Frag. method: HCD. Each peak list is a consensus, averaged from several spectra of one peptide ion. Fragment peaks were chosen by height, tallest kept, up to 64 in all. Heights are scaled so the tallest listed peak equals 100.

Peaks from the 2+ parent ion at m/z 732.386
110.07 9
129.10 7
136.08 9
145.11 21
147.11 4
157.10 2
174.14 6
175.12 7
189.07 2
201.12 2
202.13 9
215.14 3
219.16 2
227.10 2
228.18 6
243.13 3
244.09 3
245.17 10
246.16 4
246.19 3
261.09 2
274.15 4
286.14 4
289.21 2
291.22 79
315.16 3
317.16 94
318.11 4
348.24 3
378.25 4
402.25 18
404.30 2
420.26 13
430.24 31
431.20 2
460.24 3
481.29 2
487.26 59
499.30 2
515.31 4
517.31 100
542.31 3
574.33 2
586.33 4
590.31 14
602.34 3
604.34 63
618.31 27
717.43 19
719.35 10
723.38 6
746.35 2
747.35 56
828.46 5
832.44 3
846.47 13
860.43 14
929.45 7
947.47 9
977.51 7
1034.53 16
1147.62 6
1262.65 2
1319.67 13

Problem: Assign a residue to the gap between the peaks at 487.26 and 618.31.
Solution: The distance between the peaks is 131.05, which fits the residue mass of methionine (M), 131.04.

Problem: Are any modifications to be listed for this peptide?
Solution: Yes. To be listed: an iTRAQ 4-plex tag on the N-terminus and an iTRAQ 4-plex tag on K11.

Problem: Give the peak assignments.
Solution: 291.22 [y1 +K[+144.1021]], 420.26 [y2 +E], 517.31 [y3 +P], 604.34 [y4 +S], 717.43 [y5 +I], 846.47 [y6 +E], 977.51 [y7 +M], 1034.53 [y8 +G], 1147.62 [y9 +L], 1262.65 [y10 +D], 202.13 [b1 +[+144.1021]-G], 317.16 [b2 +D], 430.24 [b3 +L], 487.26 [b4 +G], 618.31 [b5 +M], 747.35 [b6 +E], 860.43 [b7 +I], 947.47 [b8 +S], 499.30 [y3-H2O], 586.33 [y4-H2O], 828.46 [y6-H2O], 929.45 [b8-H2O], 174.14 [a1], 402.25 [a3], 590.31 [a5], 719.35 [a6], 832.44 [a7], 723.38 [parent-H2O(2+)], 189.07 [internal GM], 201.12 [internal IS], 215.14 [internal EI-CO], 227.10 [internal PE], 243.13 [internal EI], 261.09 [internal ME], 286.14 [internal DLG], 318.11 [internal GME], 431.20 [internal LGME], 145.11 [cleaved tag]

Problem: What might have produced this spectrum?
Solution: [+144.1021]-GDLGMEISPEK[+144.1021]
Confidence in the match: 99%

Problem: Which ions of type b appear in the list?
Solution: b1, b2, b3, b4, b5, b6, b7 and b8.

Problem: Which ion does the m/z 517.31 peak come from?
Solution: m/z 517.31 is due to y3, that is, the last 3 residues (PEK), charge 1+.